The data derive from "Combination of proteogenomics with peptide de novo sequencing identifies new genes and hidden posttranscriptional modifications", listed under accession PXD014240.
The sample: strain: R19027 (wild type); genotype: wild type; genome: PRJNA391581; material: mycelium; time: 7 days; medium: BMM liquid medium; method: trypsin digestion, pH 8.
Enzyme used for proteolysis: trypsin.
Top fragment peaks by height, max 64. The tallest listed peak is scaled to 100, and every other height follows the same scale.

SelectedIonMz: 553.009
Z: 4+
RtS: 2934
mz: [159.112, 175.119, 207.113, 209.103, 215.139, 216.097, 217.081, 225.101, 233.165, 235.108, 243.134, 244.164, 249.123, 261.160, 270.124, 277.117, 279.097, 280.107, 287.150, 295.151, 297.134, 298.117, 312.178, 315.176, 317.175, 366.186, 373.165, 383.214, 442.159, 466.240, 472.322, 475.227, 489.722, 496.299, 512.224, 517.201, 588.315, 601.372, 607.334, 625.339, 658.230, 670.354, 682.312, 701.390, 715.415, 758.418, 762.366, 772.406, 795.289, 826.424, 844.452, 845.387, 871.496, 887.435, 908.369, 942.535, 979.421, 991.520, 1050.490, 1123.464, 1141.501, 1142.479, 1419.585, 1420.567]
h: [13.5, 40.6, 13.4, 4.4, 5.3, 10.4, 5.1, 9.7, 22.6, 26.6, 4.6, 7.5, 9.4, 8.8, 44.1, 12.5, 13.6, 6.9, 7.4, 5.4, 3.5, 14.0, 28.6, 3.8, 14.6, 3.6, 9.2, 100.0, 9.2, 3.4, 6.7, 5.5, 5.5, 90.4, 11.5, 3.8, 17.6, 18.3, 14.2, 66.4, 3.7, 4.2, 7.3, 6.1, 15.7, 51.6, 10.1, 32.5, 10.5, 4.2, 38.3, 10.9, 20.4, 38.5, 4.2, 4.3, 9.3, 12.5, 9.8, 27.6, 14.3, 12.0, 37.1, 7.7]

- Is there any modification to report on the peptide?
  No reportable modification.

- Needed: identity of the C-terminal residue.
  Arginine (R)

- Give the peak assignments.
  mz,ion
175.119,y1 +R
312.178,y2 +H
383.214,y3 +A
496.299,y4 +I
625.339,y5 +E
772.406,y6 +F
887.435,y7 +D
1050.490,y8 +Y
295.151,y2-NH3
366.186,y3-NH3
607.334,y5-H2O
297.134,b2-H2O
298.117,b2-NH3
512.224,b4-H2O
762.366,b6-H2O
979.421,b8-NH3
489.722,b8-H2O^2
1141.501,b9-H2O
1142.479,b9-NH3
1419.585,b11-H2O
1420.567,b11-NH3
287.150,a2
209.103,int AH
215.139,int EI-CO
216.097,int SQ
217.081,int SE
243.134,int EI
249.123,int FE-CO
277.117,int FE
279.097,int YD
442.159,int YYD
466.240,int SQIH
517.201,int HSEY

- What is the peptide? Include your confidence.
  QWSQIHSEYYDFEIAHR
Match probability: 99%